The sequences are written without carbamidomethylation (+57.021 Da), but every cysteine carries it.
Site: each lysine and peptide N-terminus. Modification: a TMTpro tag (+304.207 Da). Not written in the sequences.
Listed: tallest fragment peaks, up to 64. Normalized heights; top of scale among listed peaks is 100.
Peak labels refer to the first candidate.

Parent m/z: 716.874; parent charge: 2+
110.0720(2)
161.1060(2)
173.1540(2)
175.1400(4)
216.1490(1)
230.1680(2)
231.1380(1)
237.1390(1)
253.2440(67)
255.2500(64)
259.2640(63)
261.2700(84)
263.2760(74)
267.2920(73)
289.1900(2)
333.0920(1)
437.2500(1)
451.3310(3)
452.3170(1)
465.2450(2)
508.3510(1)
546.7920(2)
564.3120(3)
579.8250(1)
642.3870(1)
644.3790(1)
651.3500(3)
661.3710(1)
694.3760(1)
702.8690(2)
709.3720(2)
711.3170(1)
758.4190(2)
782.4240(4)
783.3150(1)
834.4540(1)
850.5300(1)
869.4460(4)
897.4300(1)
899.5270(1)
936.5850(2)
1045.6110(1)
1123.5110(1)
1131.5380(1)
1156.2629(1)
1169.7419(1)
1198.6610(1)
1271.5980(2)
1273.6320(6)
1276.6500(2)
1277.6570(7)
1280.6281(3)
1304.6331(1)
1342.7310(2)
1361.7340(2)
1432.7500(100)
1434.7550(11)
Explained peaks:
y2 +GK	508.3510
y4 +NC	782.4240
y5 +S	869.4460
b1 +C	465.2450
b2 +V	564.3120
b3 +S	651.3500
a1	437.2500
precursor	1432.7500
Rank 1: CVSNCGK 25%
Observed mass: 1431.733 Da

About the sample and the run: The sample comes from Cricetulus griseus. Recorded for this sample: run type: fraction series; strain: CHO-K1 GS; material: cells; extract: tryptic peptides, high pH reversed-phase fraction; fraction: fraction 3. The sample was digested using trypsin. MS/MS acquired on timsTOF Pro.